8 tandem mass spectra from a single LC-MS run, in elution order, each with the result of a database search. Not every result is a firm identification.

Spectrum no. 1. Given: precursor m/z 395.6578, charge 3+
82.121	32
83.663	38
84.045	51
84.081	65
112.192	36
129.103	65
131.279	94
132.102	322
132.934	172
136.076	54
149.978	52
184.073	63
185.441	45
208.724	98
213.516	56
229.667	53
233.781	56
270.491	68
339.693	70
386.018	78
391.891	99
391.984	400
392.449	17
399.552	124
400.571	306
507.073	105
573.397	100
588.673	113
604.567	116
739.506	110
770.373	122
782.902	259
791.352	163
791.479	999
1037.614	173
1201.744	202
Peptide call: no peptide assigned

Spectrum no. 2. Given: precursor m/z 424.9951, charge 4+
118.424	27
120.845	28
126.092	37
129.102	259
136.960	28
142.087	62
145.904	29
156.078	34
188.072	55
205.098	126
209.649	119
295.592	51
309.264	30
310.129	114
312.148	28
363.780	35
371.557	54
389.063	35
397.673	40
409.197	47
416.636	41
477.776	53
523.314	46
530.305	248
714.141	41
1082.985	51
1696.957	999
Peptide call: unassigned

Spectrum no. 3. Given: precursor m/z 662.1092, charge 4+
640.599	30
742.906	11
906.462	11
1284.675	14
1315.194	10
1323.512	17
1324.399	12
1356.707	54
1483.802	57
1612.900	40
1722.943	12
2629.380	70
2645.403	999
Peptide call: SQWRGYKQKKAYQDRLAYLRS, 60% or other, 40%
Matched peaks:
906.462  b7
1284.675  y10
1483.802  y12
1722.943  y14-NH3
2645.403  precursor

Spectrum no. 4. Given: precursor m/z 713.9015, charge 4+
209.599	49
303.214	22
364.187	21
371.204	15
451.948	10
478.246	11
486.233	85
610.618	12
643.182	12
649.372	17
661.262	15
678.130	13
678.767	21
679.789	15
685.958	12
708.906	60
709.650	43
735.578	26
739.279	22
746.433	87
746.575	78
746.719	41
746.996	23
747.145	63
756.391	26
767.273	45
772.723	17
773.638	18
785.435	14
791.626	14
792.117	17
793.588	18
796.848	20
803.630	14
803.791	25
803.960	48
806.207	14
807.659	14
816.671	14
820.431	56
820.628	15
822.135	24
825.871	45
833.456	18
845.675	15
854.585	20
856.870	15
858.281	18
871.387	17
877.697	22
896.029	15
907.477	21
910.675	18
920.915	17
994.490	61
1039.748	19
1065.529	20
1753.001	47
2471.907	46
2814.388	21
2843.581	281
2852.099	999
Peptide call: not identified

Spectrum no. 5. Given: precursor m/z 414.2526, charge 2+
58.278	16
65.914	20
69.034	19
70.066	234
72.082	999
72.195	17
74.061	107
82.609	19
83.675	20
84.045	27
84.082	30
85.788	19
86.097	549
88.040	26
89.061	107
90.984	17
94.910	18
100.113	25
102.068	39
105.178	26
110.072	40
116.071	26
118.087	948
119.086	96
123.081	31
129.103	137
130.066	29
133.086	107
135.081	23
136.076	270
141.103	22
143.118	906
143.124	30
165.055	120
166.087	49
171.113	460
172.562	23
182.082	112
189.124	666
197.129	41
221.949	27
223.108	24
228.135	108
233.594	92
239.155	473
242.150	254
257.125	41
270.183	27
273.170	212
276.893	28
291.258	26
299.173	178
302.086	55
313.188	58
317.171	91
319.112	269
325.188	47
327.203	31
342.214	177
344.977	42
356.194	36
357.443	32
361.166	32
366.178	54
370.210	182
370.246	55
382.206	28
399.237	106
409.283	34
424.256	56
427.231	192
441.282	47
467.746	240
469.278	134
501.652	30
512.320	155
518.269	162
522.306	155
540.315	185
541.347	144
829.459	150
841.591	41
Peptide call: GLAAGGIVAV, 99%
Matched peaks:
72.082  immonium V
86.097  immonium L/I
118.087  y1
143.118  a2
171.113  b2
189.124  y2
228.135  int GGI
242.150  b3
257.125  int AAGG
270.183  y3-H2O
299.173  int AGGI
313.188  b4
327.203  int GGIV
342.214  a5
370.210  b5
399.237  a6
427.231  b6
512.320  a7
522.306  b7-H2O
540.315  b7

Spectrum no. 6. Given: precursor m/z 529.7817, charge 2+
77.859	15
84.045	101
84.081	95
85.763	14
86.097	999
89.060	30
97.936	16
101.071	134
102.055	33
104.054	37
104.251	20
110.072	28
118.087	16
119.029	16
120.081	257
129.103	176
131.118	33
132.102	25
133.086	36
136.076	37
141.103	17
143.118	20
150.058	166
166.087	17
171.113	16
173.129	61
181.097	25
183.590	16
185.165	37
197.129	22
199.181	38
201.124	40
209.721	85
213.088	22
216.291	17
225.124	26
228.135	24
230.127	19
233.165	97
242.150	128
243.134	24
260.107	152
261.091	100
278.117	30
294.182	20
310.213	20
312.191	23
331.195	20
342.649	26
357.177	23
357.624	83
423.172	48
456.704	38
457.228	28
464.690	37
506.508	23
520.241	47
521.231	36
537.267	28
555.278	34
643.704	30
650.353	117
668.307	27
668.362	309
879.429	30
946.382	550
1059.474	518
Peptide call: QLDPTLLQM, 95%
Matched peaks:
84.045  immonium Q-NH3
86.097  immonium L/I
101.071  a1
104.054  immonium M
150.058  y1
225.124  b2-NH3
242.150  b2
260.107  y2-H2O
261.091  y2-NH3
278.117  y2
294.182  int PTL-H2O
312.191  int PTL
357.177  b3
537.267  b5-H2O
555.278  b5
650.353  b6-H2O
668.362  b6

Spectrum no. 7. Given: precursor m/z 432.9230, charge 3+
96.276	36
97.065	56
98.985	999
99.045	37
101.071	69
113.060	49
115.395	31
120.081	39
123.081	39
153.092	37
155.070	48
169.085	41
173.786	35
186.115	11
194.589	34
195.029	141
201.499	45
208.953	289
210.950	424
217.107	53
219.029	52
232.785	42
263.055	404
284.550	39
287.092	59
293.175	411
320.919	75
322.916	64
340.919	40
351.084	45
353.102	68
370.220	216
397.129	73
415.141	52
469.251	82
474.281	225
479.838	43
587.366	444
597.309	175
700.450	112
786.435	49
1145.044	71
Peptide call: GRSPAQILLRW, 90%
Matched peaks:
101.071  immonium Q
469.251  b5
474.281  y3
587.366  y4
597.309  b6
700.450  y5

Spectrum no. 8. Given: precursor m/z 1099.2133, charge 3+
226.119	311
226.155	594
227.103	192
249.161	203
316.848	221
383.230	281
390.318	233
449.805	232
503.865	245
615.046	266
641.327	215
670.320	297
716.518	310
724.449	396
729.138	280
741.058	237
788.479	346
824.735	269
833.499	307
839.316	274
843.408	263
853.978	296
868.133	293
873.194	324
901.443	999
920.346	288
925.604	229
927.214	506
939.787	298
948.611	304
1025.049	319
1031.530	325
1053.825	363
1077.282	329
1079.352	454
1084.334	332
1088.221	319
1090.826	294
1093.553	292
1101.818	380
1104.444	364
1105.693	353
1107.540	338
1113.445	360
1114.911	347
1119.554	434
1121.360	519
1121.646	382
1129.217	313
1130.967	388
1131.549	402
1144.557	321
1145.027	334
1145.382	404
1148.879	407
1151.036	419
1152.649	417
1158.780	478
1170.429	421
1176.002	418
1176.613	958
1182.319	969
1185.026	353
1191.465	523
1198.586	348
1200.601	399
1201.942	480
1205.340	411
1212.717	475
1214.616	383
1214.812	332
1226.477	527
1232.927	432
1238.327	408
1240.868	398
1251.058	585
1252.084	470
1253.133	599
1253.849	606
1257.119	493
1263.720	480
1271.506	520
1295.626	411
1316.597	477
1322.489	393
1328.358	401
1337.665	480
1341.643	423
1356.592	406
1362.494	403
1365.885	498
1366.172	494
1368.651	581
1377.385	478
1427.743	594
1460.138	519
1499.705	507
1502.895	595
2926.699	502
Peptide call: unidentified

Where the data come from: Sample: Homo sapiens. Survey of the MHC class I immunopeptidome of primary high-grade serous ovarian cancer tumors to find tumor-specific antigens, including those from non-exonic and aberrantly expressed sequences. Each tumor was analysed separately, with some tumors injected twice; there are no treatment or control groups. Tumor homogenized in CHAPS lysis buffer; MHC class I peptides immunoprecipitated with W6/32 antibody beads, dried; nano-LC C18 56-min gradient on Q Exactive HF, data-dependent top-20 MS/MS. Sample conditions: material: ovarian tumor tissue; clinical group: high-grade serous ovarian carcinoma; extract: MHC class I immunoprecipitated peptides (W6/32). Enzyme: none (no digestion step). Spectra from Q Exactive HF.